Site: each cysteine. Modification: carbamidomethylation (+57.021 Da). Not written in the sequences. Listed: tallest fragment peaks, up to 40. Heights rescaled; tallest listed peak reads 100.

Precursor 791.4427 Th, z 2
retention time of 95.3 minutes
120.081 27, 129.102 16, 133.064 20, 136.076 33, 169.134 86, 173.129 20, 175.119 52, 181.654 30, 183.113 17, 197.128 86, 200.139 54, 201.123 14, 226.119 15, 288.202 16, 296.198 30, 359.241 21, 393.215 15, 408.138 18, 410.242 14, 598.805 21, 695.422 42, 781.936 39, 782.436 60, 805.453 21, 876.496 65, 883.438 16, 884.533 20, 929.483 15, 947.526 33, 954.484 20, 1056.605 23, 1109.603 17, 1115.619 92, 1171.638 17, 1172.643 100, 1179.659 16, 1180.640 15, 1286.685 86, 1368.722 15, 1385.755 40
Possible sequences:
  PVVNGPAAAEFAVALR - 0.99
Molecular formula: C72H116N20O20
Calculated mass: 1580.8675 Da
Precursor mass error: +2.1 ppm
Share of listed intensity explained: 64%
Cleavages seen: 10 of 15
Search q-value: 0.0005
Protein's organism: Mycobacterium tuberculosis
Precursor neutral mass: 1580.871 Da
Residues the ladder does not order: P1-V2, P6-A7, E10-V13
Annotated peaks: 120.081 = imm(F); 169.134 = a2; 175.119 = y1; 197.128 = b2; 226.119 = int. GPA; 288.202 = y2; 296.198 = b3; 359.241 = y3; 393.215 = b4-NH3; 410.242 = b4; 782.436 = precursor-H2O²⁺; 805.453 = y7; 876.496 = y8; 947.526 = y9; 1115.619 = y11; 1172.643 = y12; 1286.685 = y13; 1368.722 = y14-NH3; 1385.755 = y14

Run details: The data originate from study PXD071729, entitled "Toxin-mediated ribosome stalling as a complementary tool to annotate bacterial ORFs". Sample: Mycobacterium tuberculosis H37Rv. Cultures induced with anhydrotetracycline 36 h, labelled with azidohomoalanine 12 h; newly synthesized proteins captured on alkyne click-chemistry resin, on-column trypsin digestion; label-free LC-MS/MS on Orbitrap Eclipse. Enzyme: trypsin. The instrument was Orbitrap Eclipse.